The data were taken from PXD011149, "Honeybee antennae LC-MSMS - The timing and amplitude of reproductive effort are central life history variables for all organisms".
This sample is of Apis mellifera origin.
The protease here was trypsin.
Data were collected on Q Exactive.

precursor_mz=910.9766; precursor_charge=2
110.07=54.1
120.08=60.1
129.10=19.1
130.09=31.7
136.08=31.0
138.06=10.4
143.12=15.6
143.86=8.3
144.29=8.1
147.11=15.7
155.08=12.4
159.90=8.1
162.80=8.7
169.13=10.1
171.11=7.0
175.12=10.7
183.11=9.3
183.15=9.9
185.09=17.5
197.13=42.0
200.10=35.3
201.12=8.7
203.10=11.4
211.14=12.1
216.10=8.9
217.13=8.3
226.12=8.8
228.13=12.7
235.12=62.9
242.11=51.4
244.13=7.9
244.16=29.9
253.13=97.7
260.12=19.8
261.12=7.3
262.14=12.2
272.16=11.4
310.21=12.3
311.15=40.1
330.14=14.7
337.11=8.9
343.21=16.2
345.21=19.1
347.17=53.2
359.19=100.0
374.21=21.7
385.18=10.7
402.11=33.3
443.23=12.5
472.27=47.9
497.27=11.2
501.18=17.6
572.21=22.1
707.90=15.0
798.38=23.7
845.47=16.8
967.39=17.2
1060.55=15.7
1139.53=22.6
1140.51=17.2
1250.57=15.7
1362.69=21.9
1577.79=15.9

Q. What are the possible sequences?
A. QAFLSDVTNPYILPDK
Assignment confidence: firm, 99%
Next best: -

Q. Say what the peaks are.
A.
imm. F: 120.08
y1-H2O: 129.10
y1-NH3: 130.09
imm. Y: 136.08
y1: 147.11
b2: 200.10
y2: 262.14
b3-NH3: 330.14
b3: 347.17
y3: 359.19
int(PYI): 374.21
b4-NH3: 443.23
y4: 472.27
y7: 845.47
y9: 1060.55